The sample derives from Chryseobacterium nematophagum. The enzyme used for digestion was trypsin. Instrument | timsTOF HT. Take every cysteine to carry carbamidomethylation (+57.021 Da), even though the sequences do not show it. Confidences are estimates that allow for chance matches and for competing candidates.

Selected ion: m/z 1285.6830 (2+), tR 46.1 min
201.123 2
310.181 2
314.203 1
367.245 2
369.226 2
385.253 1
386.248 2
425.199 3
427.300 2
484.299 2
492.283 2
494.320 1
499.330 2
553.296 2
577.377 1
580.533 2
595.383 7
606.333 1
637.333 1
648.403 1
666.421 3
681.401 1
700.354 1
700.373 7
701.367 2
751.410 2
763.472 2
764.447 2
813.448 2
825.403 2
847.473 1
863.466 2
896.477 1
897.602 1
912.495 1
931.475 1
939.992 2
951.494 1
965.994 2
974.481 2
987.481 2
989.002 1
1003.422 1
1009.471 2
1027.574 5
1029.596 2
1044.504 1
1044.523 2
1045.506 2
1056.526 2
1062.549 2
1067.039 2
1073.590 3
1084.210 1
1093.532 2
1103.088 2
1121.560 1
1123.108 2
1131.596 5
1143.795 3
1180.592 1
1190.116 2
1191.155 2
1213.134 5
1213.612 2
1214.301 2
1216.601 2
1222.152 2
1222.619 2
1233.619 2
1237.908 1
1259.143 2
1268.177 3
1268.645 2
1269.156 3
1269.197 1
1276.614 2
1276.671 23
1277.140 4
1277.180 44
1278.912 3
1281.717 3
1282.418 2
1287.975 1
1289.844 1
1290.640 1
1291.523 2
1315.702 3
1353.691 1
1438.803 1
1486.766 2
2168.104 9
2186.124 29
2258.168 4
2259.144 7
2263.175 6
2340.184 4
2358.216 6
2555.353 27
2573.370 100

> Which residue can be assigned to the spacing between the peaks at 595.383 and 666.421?
Gap: 71.038 | Match: alanine (A) | Residue mass: 71.037

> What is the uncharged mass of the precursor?
(m/z − 1.00728) × 2 = 2569.351 Da.

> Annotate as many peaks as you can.
- 310.181: y2
- 314.203: b3
- 425.199: y3
- 553.296: y4
- 577.377: b6-H2O
- 595.383: b6
- 648.403: b7-H2O
- 666.421: b7
- 700.373: y5
- 813.448: y6
- 896.477: y7-H2O
- 1027.574: y8
- 1073.590: b20^2+
- 1276.671: precursor-H2O^2+
- 1277.180: precursor-NH3^2+
- 1353.691: y11-H2O
- 2168.104: y19-H2O
- 2186.124: y19
- 2340.184: y21-H2O
- 2358.216: y21

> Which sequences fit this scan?
LVTAPLANGTFNTQDLTLFKDYK
How sure: 99%

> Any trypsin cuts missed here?
Cleavage was missed after K20, for a total of 1.

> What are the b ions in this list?
b3, b6, b7 and b20.